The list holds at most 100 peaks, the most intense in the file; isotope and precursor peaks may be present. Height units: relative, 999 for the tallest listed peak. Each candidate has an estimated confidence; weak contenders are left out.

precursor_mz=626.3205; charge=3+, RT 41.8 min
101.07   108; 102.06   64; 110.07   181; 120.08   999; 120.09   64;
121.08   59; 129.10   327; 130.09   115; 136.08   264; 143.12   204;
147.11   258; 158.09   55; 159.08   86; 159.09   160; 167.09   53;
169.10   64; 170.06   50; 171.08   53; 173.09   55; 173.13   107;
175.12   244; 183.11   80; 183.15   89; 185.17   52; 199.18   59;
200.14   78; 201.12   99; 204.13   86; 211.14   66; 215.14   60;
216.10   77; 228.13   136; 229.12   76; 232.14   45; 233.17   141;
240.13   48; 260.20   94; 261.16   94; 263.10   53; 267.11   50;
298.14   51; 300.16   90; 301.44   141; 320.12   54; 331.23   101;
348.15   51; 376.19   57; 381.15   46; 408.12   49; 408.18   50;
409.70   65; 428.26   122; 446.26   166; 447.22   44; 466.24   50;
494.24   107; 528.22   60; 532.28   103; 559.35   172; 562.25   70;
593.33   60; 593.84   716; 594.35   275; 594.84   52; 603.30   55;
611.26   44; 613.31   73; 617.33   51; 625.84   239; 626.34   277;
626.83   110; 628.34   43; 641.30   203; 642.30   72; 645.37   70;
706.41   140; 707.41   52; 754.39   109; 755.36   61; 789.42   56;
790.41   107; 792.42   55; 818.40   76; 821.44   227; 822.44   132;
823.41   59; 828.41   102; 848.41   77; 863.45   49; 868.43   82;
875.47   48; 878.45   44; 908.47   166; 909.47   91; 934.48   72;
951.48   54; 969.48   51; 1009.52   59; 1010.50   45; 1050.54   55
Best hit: LNEHFLNTSDFLDAIK
Assignment confidence: 99%
Theoretical neutral mass: 1875.9367 Da | Cleavages seen: 13 of 15 | Source protein: Isocitrate dehydrogenase [NADP] (IDH2, A0A5F5PUT8) | Protein's organism: Equus caballus | Order not shown by the fragments: L1-N2, E3-H4
Matched peaks:
immonium F	120.08
y1-H2O	129.10
y1	147.11
y7	821.44
b5	641.30
immonium H	110.07
y5	559.35
y4	446.26
y8	908.47
y6	706.41
b2	228.13
y7 M+1	822.44
y1-NH3	130.09
b6	754.39
b4	494.24
y3	331.23
y2	260.20
y8 M+1	909.47
int LDA	300.16
b7	868.43
a2	200.14
a5	613.31
b5 M+1	642.30
immonium E	102.06
int NEHF	528.22
immonium F M+1	121.08
y9	1009.52
int DFL	376.19
b8-H2O	951.48
y6 M+1	707.41
b8	969.48
a4	466.24
int NEH	381.15
int FLDA	447.22

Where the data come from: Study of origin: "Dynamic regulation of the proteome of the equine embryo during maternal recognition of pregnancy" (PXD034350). Sample organism: Equus caballus. Sample details: material: embryo (conceptus). Digestion enzyme: trypsin. MS2 spectra: HCD, acquired on Q Exactive HF.